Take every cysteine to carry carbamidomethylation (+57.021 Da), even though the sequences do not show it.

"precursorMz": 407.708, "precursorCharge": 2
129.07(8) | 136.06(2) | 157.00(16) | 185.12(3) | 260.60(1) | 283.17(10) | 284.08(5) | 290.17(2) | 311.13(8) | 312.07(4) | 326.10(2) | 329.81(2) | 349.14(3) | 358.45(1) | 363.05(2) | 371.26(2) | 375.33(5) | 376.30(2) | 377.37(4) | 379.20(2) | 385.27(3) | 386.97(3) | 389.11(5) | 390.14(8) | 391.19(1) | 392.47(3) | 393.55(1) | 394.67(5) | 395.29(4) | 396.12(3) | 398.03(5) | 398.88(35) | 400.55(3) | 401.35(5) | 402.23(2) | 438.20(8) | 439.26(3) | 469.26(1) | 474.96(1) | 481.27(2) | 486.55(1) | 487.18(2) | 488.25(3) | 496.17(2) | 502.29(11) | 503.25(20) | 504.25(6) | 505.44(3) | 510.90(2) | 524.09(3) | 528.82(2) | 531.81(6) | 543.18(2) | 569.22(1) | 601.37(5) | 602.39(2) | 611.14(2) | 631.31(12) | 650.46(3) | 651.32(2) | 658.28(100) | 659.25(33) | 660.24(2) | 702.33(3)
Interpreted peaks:
m/z 658.28: y6+
m/z 398.88: parent-H2O++
m/z 659.25: y6+ isotope
m/z 157.00: b2+
m/z 129.07: a2+ or y1-H2O+
m/z 438.20: y4+
m/z 601.37: y5+
m/z 524.09: b5+
m/z 602.39: y5+ isotope
Rank 1: GVGYFSGK
Estimated probability: 99%
Modifications: none
Formula: C38H55N9O11
Theoretical neutral mass: 813.4021 Da
Explained intensity: 51%
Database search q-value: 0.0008
Source protein: NAD(P)-binding domain-containing protein (KP509_02G093000, A0A8T2VGU6)
Position in protein: 212-219
Species: Ceratopteris richardii
Residues the ladder does not order: G1-V2, S6-K8

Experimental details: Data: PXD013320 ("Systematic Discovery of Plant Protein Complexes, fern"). Species sampled: Ceratopteris richardii. Experimental condition: run type: fraction series; material: frond extract; extract: native extract, size exclusion chromatography. Digested with trypsin. Acquisition was done on Orbitrap Fusion. Fragment m/z values are accurate only to about 0.5.